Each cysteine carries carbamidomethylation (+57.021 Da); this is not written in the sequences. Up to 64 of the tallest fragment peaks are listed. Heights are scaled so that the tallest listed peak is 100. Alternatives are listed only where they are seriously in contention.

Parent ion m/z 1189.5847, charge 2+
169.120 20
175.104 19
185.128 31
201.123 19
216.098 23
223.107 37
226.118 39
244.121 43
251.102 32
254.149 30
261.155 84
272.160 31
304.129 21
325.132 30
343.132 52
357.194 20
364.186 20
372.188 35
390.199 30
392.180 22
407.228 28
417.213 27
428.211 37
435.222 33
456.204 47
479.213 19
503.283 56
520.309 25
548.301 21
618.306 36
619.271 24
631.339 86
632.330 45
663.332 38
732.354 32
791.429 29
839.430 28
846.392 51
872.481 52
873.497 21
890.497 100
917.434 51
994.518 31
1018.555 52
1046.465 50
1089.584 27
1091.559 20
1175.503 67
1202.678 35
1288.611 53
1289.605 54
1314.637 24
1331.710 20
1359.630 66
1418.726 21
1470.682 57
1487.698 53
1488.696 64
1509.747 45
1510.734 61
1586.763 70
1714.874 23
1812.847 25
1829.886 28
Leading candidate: LASYLDKVQALEEANNDLENK picked at isotope +1 (90%)
Backbone bonds with an ion: 18 of 20
Protein: Keratin, type I cytoskeletal 9 (KRT9, P35527)
Location: 164-184
Protein's organism: Homo sapiens
Residues whose order the peaks leave open: L1-A2, N20-K21
Peak labels:
ion	m/z
y2	261.155
y3	390.199
y4	503.283
y5	618.306
y6	732.354
y7	846.392
y8	917.434
y9	1046.465
y10	1175.503
y11	1288.611
y12	1359.630
y13	1487.698
y14	1586.763
y15	1714.874
y16	1829.886
b2	185.128
b3	272.160
b4	435.222
b5	548.301
b6	663.332
b7	791.429
b8	890.497
b9	1018.555
b10	1089.584
b11	1202.678
b12	1331.710
y3-H2O	372.188
y13-NH3	1470.682
y16-NH3	1812.847
b3-H2O	254.149
b4-H2O	417.213
b8-H2O	872.481
a4	407.228
a5	520.309
internal SY-CO	223.107
internal SY	251.102
internal SYL	364.186
internal YLD	392.180
internal SYLD	479.213
y11 isotope	1289.605
y13 isotope	1488.696

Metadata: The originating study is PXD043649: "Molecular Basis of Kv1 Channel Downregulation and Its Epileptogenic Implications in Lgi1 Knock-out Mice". The sample was taken from Mus musculus. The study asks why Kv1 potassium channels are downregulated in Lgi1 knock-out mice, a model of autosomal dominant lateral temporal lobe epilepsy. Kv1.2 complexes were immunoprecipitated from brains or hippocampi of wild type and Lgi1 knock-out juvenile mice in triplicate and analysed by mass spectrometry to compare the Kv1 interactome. The protease here was trypsin. Measurements were performed with Q Exactive as the instrument.